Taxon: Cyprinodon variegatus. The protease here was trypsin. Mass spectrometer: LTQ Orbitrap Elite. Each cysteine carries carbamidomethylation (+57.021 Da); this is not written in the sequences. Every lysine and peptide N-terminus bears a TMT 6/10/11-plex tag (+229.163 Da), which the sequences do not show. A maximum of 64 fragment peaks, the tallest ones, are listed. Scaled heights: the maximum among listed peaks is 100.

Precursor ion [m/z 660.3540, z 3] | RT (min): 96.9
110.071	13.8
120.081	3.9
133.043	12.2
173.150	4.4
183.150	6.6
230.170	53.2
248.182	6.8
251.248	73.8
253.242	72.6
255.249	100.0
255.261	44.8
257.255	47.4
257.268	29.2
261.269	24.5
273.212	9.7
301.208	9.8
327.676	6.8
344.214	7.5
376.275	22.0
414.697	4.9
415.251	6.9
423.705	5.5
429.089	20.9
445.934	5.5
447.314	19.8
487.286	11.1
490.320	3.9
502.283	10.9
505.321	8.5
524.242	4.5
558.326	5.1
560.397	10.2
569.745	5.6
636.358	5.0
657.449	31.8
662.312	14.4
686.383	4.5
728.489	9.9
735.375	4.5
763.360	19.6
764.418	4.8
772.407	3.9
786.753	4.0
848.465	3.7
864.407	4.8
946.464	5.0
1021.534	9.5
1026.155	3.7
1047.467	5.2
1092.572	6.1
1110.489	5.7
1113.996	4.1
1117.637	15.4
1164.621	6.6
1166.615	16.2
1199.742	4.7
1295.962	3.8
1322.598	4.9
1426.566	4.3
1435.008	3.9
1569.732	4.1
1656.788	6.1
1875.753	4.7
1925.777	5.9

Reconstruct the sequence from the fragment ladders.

In neutral form, the 3+ precursor at m/z 660.3540 has a mass of 1978.040 Da.

The y ions, taken from the C-terminus, build up from water plus a proton (19.018):
y1 376.275: +357.257 = K(+229.16)
y2 447.314: +71.039 = A
y3 560.397: +113.083 = L/I
y4 657.449: +97.052 = P
y5 728.489: +71.040 = A
From the end of the y ladder to the whole peptide (MH+): 1250.56 = a gap, not read here

The b ions, taken from the N-terminus, build up from a proton (1.007):
b1 344.214: +343.207 = N with the terminal +229.16
b2 415.251: +71.037 = A
b3 502.283: +87.032 = S
b4 662.312: +160.029 = C(+57.02)
b5 763.360: +101.048 = T
b6 864.407: +101.047 = T
b ion 1322.598: +458.191 = a gap, not read here

From b 864.407, y 728.489 and the neutral mass: 387.16 = a gap, not read here

These singly charged ions give only part of the sequence: NASCTT[gap 387.16]APLAK. Any L could be I.

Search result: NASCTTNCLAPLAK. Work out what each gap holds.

387.16: NC[+57.0215]L, 387.158 by calculation
Total: 1978.038 Da calculated, 1978.040 Da from the precursor.

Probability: 0.99
What each peak is:
imm(C(cam))	133.043
tag ion	230.170
b1+	344.214
y1+	376.275
b2+	415.251
y2+	447.314
b3+	502.283
y8++	558.326
y3+	560.397
y4+	657.449
b4+	662.312
y5+	728.489
b5+	763.360
b6+	864.407
b10+	1322.598